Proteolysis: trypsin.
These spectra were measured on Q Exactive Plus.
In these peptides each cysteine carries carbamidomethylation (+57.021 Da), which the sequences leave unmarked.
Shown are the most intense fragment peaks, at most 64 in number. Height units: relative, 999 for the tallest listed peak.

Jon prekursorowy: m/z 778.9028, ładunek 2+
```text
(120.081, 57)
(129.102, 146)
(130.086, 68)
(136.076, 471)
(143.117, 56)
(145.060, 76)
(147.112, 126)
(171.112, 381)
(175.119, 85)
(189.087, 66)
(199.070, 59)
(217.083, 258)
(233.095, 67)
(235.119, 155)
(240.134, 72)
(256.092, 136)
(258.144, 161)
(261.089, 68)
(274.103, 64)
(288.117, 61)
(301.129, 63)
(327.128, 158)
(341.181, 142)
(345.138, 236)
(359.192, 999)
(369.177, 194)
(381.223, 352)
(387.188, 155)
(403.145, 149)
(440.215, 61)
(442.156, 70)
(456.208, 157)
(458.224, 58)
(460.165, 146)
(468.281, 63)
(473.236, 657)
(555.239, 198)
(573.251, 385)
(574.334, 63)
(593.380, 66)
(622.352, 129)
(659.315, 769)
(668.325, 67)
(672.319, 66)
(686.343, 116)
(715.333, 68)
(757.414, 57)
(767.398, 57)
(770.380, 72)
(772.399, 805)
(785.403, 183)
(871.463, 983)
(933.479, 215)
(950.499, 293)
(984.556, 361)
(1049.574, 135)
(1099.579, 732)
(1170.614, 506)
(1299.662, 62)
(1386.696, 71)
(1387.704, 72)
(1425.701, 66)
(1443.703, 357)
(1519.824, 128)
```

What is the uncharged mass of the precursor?
First m/z − 1.00728, then × 2: 1555.791 Da.

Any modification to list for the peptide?
No.

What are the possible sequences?
IGSEADIVIWNPDK 99%

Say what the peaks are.
- y1-H2O+, 129.102
- y1-NH3+, 130.086
- a2+, 143.117
- int(GS), 145.060
- y1+, 147.112
- b2+, 171.112
- int(SE-CO), 189.087
- int(SE-H2O), 199.070
- int(SE), 217.083
- b3-H2O+, 240.134
- int(GSE-H2O), 256.092
- b3+, 258.144
- int(GSE), 274.103
- int(SEA), 288.117
- int(WN), 301.129
- int(NPD), 327.128
- y3-H2O+, 341.181
- int(GSEA), 345.138
- y3+, 359.192
- b4-H2O+, 369.177
- b4+, 387.188
- int(SEAD), 403.145
- b5-H2O+, 440.215
- y4-NH3+, 456.208
- b5+, 458.224
- y4+, 473.236
- b6-H2O+, 555.239
- b6+, 573.251
- y5+, 659.315
- b7-H2O+, 668.325
- b7+, 686.343
- b8-H2O+, 767.398
- prec-NH3++, 770.380
- y6+, 772.399
- b8+, 785.403
- y7+, 871.463
- y8+, 984.556
- y9+, 1099.579
- y10+, 1170.614
- y11+, 1299.662
- y12+, 1386.696
- y12+ 13C, 1387.704
- y13-H2O+, 1425.701
- y13+, 1443.703

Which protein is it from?
dihydropyrimidinase (NEZAVI_LOCUS15669, A0A9P0MZF7), residues 406 to 419.